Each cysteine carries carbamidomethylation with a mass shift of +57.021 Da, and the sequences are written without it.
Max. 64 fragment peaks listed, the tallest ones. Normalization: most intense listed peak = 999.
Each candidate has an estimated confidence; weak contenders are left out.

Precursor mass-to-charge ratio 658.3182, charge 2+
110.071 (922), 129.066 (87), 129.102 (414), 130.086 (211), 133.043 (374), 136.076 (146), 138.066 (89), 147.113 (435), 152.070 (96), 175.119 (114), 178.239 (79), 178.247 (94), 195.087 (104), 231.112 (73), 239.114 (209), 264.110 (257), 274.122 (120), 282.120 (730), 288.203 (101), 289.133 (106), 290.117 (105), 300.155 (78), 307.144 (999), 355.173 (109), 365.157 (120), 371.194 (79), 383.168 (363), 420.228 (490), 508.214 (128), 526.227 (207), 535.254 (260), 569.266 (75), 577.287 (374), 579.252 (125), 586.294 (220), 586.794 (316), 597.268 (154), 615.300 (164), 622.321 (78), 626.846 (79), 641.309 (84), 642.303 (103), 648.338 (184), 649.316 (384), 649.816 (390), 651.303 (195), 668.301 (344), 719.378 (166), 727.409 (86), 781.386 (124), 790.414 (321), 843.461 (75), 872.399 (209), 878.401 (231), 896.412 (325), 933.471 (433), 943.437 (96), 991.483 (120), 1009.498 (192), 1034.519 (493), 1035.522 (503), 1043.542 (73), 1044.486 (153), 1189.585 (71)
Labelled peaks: 110.071 H immonium; 129.102 y(1)-H2O; 130.086 y(1)-NH3; 133.043 C(cam) immonium; 147.113 y(1); 195.087 int. GH; 239.114 int. HT; 264.110 b(3)-H2O; 274.122 int. LC; 282.120 b(3); 289.133 y(2)-H2O; 290.117 y(2)-NH3; 300.155 int. AID; 307.144 y(2); 355.173 a(4); 365.157 b(4)-H2O; 371.194 int. AAID; 383.168 b(4); 420.228 y(3); 508.214 b(5)-H2O; 526.227 b(5); 535.254 y(4); 569.266 a(6); 577.287 y(10)-H2O++; 579.252 b(6)-H2O; 586.294 y(10)++; 586.794 y(10)++ M+1; 597.268 b(6); 648.338 y(5); 649.316 precursor-H2O++; 649.816 precursor-H2O++ M+1; 668.301 b(7); 719.378 y(6); 781.386 b(8); 790.414 y(7); 878.401 b(9)-H2O; 896.412 b(9); 933.471 y(8); 991.483 b(10)-H2O; 1009.498 b(10); 1034.519 y(9); 1035.522 y(9) M+1
Ranking:
1. SGHTE[Methyl]AAIDLCK (90%)
Formula: C54H90N16O20S | Matched intensity: 84% | Bonds covered: 10 of 11 | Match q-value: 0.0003 | Neutral mass: 1314.622 Da | Order taken from the database: S1-G2

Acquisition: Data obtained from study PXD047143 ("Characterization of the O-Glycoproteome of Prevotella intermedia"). Sample source (organism): Prevotella intermedia ATCC 25611 = DSM 20706. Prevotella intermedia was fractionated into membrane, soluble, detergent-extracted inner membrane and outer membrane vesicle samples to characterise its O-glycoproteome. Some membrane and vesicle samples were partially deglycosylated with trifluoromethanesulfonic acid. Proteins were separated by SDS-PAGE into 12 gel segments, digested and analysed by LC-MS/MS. The protease here was trypsin. The mass spectrometer used was Orbitrap Fusion Lumos, with HCD as the fragmentation method.